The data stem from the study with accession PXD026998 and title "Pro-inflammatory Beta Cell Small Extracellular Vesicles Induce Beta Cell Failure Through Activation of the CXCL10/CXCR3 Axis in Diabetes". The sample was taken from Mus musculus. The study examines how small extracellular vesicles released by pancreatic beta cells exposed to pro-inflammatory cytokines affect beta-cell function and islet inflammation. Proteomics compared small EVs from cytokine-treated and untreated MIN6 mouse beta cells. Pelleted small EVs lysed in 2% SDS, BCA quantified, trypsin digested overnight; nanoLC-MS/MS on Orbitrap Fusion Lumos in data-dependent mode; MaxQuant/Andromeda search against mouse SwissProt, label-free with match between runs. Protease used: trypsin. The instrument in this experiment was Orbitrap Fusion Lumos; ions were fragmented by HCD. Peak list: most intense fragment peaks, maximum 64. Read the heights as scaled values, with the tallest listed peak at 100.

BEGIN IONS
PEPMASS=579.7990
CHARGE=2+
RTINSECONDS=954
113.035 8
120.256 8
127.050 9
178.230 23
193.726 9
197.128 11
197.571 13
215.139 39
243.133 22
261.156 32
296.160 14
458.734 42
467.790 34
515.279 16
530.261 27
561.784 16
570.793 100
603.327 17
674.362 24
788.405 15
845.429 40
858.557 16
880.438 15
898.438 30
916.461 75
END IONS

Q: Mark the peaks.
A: 261.156 is y2 +NK, 603.327 is y5 +ARD, 674.362 is y6 +A, 788.405 is y7 +N, 845.429 is y8 +G, 916.461 is y9 +A, 458.734 is y9 2+, 515.279 is y10 2+ +L, 243.133 is b2 +EL, 898.438 is b9, 296.160 is b3-H2O, 880.438 is b9-H2O, 215.139 is a2, 570.793 is p-H2O 2+

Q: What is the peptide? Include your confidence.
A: ELAGNAARDNK - 99%

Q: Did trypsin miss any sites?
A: Yes, 1; the enzyme did not cut after R8.

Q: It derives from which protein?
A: Histone H2A type 1-B (H2ac4, C0HKE1), residues 65 to 75; number of other genes with the same peptide: 12.

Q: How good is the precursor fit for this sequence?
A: Calc. m/z 579.7967, error +3.9 ppm.

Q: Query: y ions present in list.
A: y2, y5, y6, y7, y8, y9 and y10.